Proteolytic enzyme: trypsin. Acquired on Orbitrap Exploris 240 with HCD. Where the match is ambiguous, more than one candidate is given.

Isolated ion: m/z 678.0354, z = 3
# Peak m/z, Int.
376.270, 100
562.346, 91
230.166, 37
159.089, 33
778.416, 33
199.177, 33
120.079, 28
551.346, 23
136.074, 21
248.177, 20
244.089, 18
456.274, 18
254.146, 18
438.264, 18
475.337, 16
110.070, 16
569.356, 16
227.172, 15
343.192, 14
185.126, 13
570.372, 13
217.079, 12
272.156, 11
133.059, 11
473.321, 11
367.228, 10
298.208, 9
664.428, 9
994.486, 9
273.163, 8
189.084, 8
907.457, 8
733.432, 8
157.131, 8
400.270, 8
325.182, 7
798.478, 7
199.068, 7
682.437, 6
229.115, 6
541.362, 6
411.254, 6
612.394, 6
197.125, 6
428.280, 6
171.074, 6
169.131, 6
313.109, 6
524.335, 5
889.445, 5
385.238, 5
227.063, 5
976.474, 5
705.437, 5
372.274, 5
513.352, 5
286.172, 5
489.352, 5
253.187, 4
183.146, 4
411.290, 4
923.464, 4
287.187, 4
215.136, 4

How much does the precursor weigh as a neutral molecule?
M = (m/z − 1.00728) × 3 = 2031.084 Da.

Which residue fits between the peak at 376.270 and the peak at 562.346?
Measured gap 186.076 versus residue mass 186.079: a match to tryptophan (W).

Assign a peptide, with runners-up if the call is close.
ILGTLALIDQSETDWK(tmt)
Assignment confidence: good, 95%

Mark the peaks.
ion	m/z
internal LA-CO	157.13
Imm-W	159.09
internal LA	185.13
internal SE-CO	189.08
internal TL-H2O	197.13
internal SE-H2O	199.07
a2	199.18
internal TL	215.14
internal SE	217.08
b2	227.17
internal ID	229.12
tag ion	230.17
internal DQ	244.09
internal LGT-H2O	254.15
internal LGT	272.16
y2-NH3++	273.16
internal TLA	286.17
internal LAL	298.21
internal GTLA	343.19
b4-H2O	367.23
y1	376.27
b4	385.24
internal LALI	411.29
a6	541.36
b6-H2O	551.35
y2	562.35
b6	569.36
b7-H2O	664.43
b7	682.44
y4	778.42
y5-H2O	889.45
y5	907.46
y6-H2O	976.47
y6	994.49

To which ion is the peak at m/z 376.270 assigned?
m/z 376.270 = y1; the last residue (K), charge 1+.